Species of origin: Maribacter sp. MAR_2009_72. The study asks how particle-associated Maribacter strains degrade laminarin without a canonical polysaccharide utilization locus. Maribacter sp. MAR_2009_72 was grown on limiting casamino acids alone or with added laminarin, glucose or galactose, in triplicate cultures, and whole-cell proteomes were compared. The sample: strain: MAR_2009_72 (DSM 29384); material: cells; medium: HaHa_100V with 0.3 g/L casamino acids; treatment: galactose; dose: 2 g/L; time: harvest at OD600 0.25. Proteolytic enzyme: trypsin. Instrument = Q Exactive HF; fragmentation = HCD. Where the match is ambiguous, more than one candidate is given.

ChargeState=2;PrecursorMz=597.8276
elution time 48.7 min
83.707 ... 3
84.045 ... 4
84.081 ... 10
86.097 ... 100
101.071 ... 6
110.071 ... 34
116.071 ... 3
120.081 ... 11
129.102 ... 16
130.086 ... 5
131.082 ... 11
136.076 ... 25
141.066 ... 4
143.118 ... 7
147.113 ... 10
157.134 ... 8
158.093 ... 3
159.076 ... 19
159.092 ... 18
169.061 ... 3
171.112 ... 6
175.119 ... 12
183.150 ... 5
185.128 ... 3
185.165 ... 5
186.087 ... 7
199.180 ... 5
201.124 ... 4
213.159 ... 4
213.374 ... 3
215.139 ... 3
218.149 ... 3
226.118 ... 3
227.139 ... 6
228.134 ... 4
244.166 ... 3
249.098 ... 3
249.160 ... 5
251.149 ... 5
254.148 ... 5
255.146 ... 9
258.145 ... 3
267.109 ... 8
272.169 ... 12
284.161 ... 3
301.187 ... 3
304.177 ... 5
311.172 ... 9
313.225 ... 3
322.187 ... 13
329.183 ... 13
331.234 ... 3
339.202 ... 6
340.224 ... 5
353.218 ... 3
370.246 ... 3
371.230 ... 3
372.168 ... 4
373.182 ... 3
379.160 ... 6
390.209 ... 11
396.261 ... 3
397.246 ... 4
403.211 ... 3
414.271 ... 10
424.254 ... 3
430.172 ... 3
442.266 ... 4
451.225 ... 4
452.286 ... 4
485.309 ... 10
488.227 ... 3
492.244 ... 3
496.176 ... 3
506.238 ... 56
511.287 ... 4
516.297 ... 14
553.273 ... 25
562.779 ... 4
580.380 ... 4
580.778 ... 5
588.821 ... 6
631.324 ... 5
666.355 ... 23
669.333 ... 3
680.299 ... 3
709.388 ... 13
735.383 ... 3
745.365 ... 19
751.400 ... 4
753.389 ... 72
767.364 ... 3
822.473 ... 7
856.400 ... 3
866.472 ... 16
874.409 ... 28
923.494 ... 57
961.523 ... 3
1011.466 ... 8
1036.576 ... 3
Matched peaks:
- imm(Q-NH3), 84.045
- imm(L/I), 86.097
- imm(Q), 101.071
- a2, 131.082
- imm(Y), 136.076
- b2-H2O, 141.066
- int(GL-CO), 143.118
- y1-NH3, 158.093
- b2, 159.076
- int(GL), 171.112
- y1, 175.119
- int(LS), 201.124
- int(GLG), 228.134
- a3, 244.166
- b3-H2O, 254.148
- int(GLS), 258.145
- a4, 301.187
- b4-H2O, 311.172
- b4, 329.183
- int(LGLS), 371.230
- y3-NH3, 373.182
- int(YSQ), 379.160
- y3, 390.209
- a5, 414.271
- b5-H2O, 424.254
- b5, 442.266
- int(LYSQ), 492.244
- b6-H2O, 511.287
- y4, 553.273
- p-H2O 2+, 588.821
- y5, 666.355
- y6-H2O, 735.383
- y6, 753.389
- y7, 866.472
- y8, 923.494
- y9, 1036.576
ID: TGLGLSLYSQR
Reliability: 0.99
Modified residues: none; Formula: C52H87N15O17; Monoisotopic mass: 1193.6404 Da; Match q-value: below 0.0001; Order not fixed by the main ion series: T1-G2, S9-Q10